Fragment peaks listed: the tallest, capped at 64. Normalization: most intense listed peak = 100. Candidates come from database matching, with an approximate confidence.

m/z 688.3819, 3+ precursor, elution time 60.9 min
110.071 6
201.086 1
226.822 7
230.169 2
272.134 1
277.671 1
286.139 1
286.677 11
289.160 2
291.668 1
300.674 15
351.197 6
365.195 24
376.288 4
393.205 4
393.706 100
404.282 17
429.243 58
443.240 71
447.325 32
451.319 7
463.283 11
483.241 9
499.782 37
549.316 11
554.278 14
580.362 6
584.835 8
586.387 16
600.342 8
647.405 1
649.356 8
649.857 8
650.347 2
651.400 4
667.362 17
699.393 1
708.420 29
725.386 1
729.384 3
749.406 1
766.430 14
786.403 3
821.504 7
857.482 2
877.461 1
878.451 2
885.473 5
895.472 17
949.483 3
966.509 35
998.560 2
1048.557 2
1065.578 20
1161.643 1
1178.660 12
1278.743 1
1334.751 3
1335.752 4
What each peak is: 393.706 -> b5 2+; 443.240 -> b6 2+; 499.782 -> b7 2+; 966.509 -> y9; 365.195 -> b4 2+; 1065.578 -> y10; 895.472 -> y8; 667.362 -> y6; 300.674 -> b3 2+; 766.430 -> y7; 554.278 -> y5; 1178.660 -> y11; 463.283 -> b2; 549.316 -> b8 2+; 483.241 -> y4; 600.342 -> b3; 649.857 -> b10 2+ isotope; 649.356 -> b10 2+; 584.835 -> b9 2+; 110.071 -> imm(H); 885.473 -> b6; 1335.752 -> y13 isotope; 1334.751 -> y13; 786.403 -> b5; 729.384 -> b4; 949.483 -> y9-NH3; 857.482 -> a6; 1048.557 -> y10-NH3; 878.451 -> y8-NH3; 289.160 -> y2; 998.560 -> b7; 291.668 -> b3-H2O 2+; 749.406 -> y7-NH3; 286.139 -> internal EGV; 201.086 -> internal AE; 272.134 -> y2-NH3; 877.461 -> y8-H2O; 1161.643 -> y11-NH3
Putative peptide: [+304.2071]-ASHEGVLVAEVIAGHNR
Confidence: 99%
Modified residues: a TMTpro tag on the N-terminus
Calculated monoisotopic mass: 2062.1244 Da
Explained intensity: 69%
Backbone bonds with an ion: 13 of 16
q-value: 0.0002
Source protein: Dihydrolipoyl dehydrogenase (pdhD, Q6MPR7)
Observed mass: 2062.124 Da

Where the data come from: The material is from Bdellovibrio bacteriovorus HD100. The sample: strain: HD100 and K-12 MG1655; material: cell pellet; genotype: wild type; medium: Ca/HEPES buffer. Cleaved with trypsin. For these measurements the instrument was Orbitrap Fusion Lumos.